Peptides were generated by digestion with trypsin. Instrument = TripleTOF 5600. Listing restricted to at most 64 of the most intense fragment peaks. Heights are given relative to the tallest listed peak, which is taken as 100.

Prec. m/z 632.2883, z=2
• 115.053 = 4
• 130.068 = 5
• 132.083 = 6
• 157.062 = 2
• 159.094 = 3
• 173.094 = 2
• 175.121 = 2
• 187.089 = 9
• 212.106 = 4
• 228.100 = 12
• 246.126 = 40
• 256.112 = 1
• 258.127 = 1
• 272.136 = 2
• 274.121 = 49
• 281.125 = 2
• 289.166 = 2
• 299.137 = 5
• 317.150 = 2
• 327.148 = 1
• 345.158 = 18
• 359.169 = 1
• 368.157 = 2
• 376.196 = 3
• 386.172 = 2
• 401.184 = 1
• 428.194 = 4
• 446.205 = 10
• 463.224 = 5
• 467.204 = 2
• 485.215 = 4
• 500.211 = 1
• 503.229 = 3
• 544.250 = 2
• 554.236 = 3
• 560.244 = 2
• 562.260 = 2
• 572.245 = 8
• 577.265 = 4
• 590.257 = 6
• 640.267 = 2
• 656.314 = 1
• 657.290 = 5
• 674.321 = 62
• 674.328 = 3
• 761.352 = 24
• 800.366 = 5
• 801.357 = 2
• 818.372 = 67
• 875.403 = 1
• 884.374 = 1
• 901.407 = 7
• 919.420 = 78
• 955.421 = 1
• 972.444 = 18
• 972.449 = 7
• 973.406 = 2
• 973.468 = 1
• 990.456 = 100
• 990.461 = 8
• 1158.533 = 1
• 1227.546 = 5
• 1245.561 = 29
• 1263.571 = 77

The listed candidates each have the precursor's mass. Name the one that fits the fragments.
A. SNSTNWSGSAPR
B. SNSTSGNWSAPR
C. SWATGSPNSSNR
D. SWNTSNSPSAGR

Pick C, SWATGSPNSSNR.

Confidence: almost certain, 99%
What each peak is: 159.094 = imm W, 173.094 = int. AT, 175.121 = y(1), 212.106 = int. PN, 246.126 = a(2), 256.112 = b(2)-H2O, 272.136 = y(2)-NH3, 274.121 = b(2), 281.125 = int. SPN-H2O, 289.166 = y(2), 299.137 = int. SPN, 327.148 = b(3)-H2O, 345.158 = b(3), 359.169 = y(3)-NH3, 376.196 = y(3), 401.184 = y(8)-NH3++, 428.194 = b(4)-H2O, 446.205 = b(4), 463.224 = y(4), 485.215 = b(5)-H2O, 500.211 = int. PNSSN, 503.229 = b(5), 560.244 = y(5)-NH3, 562.260 = a(6), 572.245 = b(6)-H2O, 577.265 = y(5), 590.257 = b(6), 656.314 = y(6)-H2O, 657.290 = y(6)-NH3, 674.321 = y(6), 761.352 = y(7), 800.366 = y(8)-H2O, 801.357 = b(8), 818.372 = y(8), 901.407 = y(9)-H2O, 919.420 = y(9), 972.449 = y(10)-H2O, 990.461 = y(10), 1158.533 = y(11)-H2O, 1263.571 = p